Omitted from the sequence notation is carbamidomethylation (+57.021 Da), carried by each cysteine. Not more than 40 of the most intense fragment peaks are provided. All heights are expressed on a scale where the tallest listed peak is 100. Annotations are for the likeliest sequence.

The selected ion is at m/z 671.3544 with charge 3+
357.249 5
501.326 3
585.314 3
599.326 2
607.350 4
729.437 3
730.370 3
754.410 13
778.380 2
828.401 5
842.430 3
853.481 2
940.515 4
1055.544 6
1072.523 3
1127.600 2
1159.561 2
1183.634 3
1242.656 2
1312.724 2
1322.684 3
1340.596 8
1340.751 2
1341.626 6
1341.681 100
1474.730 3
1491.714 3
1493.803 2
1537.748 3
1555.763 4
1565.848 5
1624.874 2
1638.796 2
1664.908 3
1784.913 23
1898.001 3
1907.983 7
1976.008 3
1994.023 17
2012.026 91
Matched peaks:
ion	m/z
y(3)	357.249
y(5)	607.350
y(6)	754.410
y(13)++	778.380
b(14)++	828.401
y(14)++	842.430
y(7)	853.481
y(8)	940.515
y(9)	1055.544
b(9)	1072.523
b(10)	1159.561
y(10)	1183.634
b(13)-H2O	1474.730
y(13)-H2O	1537.748
y(13)	1555.763
b(14)-NH3	1638.796
y(15)	1784.913
y(16)	1898.001
prec	2012.026
Peptide candidates: {"NLTKENEKDSVFSYPIK": "confident"}
Formula: C90H142N22O30
Precursor mass error: +7.5 ppm
Bonds covered: 11 of 16
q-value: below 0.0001
Measured neutral mass: 2011.041 Da

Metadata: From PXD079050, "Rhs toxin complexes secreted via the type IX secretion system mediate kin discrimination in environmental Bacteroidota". The origin of the sample is Chryseobacterium nematophagum. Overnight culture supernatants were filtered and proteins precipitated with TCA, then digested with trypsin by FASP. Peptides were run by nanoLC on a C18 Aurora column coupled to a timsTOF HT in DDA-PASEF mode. Experimental condition: material: culture supernatant (secreted proteins); time: overnight culture; extract: TCA precipitation. Proteolysis: trypsin. Run on timsTOF HT.